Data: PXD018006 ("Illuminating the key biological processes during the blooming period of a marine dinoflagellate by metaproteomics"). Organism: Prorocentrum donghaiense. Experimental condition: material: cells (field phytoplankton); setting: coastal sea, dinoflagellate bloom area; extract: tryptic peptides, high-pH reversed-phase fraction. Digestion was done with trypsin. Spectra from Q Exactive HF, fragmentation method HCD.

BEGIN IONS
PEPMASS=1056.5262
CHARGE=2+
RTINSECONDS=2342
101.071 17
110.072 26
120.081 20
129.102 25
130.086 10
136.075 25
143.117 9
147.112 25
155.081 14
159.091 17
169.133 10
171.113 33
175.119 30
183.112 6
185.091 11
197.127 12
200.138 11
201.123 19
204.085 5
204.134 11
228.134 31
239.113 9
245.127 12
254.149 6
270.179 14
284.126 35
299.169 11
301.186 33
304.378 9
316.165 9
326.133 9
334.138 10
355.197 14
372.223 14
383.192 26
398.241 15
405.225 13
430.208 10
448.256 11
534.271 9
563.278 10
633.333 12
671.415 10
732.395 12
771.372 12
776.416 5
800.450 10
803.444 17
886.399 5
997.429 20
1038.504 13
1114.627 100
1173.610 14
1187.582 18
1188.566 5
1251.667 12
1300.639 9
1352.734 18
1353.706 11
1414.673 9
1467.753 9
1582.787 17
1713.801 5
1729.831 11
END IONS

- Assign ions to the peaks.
  * 147.112 = y1
* 448.256 = y4
* 563.278 = y5
* 771.372 = y7
* 886.399 = y8
* 1187.582 = y11
* 1300.639 = y12
* 1414.673 = y13
* 1729.831 = y16
* 197.127 = b2
* 254.149 = b3
* 383.192 = b4
* 129.102 = y1-H2O
* 130.086 = y1-NH3
* 1467.753 = y14-H2O
* 169.133 = a2
* 355.197 = a4
* 299.169 = internal ANL
* 316.165 = internal PFA
* 430.208 = internal PFAN
* 110.072 = imm(H)
* 120.081 = imm(F)

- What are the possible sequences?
  VPGEPFANLSTLDAHDAMVK (prob. 99%)

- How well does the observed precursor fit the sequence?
  m/z calculated: 1056.5251. Resulting error: +1.0 ppm.

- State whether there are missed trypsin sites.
  None present.